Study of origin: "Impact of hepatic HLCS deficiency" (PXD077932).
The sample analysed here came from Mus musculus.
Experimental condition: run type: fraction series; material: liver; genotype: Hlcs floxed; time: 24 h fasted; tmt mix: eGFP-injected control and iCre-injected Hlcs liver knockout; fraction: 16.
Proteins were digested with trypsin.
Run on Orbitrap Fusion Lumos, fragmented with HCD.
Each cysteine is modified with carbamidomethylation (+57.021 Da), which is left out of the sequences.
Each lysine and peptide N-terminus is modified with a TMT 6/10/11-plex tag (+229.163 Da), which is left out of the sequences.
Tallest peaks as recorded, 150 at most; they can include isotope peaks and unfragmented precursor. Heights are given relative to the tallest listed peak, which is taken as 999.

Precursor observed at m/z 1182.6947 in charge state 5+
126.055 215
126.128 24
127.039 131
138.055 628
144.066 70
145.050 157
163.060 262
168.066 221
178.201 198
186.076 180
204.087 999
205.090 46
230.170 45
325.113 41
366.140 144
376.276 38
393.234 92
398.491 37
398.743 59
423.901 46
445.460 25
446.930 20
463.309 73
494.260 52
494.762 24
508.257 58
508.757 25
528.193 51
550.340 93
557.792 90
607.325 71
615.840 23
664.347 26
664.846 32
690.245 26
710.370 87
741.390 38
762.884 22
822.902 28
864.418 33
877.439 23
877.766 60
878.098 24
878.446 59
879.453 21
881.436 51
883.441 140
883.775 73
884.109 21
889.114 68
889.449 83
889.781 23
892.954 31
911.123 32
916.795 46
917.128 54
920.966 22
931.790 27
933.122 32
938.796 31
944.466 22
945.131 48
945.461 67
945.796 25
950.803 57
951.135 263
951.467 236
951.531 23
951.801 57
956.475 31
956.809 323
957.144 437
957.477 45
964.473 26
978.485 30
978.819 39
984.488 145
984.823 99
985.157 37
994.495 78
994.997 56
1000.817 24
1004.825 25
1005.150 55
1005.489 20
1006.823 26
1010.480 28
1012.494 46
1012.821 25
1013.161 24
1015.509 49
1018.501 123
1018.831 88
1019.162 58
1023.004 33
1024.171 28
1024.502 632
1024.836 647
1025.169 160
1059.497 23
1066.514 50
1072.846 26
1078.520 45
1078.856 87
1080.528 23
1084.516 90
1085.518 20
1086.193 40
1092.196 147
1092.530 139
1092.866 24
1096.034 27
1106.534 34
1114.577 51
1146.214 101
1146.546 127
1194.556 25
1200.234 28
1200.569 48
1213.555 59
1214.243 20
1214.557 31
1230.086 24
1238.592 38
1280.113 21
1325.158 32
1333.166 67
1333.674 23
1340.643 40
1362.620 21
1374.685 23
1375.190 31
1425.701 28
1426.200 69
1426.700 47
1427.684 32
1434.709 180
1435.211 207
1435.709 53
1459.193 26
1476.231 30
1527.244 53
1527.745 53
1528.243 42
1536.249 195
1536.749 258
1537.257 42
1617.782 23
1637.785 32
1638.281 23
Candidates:
* YPHNHHVVNNTLEGNCSSK with an N-glycan of about 3244 Da, composition not settled, fairly confident, 90%
Precursor neutral mass: 5908.437 Da
Peak assignments: reporter ion 126.128, oxonium HexNAc fragment 138.055, oxonium HexNAc fragment 144.066, oxonium HexNAc-2H2O 168.066, oxonium HexNAc-H2O 186.076, oxonium HexNAc 204.087, oxonium HexNAc+i 205.090, whole tag 230.170, oxonium HexHexNAc 366.140, y1 376.276, b1 393.234, y2 463.309, b6²⁺ 508.257, b6²⁺+i 508.757, oxonium Hex2HexNAc 528.193, y3 550.340, b7²⁺ 557.792, b8²⁺ 607.325, b9²⁺ 664.347, b9²⁺+i 664.846, y4 710.370, b4 741.390, b11-H2O²⁺ 762.884, b5 878.446, b5+i 879.453, y6 881.436, Y0³⁺ 889.114, Y0³⁺+i 889.449, Y0³⁺+2i 889.781, b13²⁺ 892.954, Y1³⁺ 956.809, Y1³⁺+i 957.144, Y1³⁺+2i 957.477, b15²⁺ 978.485, y7 1010.480, b6 1015.509, Y2³⁺ 1024.502, Y2³⁺+i 1024.836, Y2³⁺+2i 1025.169, Y3³⁺ 1078.520, Y3³⁺+i 1078.856, y8-NH3 1106.534, b7 1114.577, Y0²⁺ 1333.166, Y0²⁺+i 1333.674, Y2²⁺ 1536.249, Y2²⁺+i 1536.749, Y2²⁺+2i 1537.257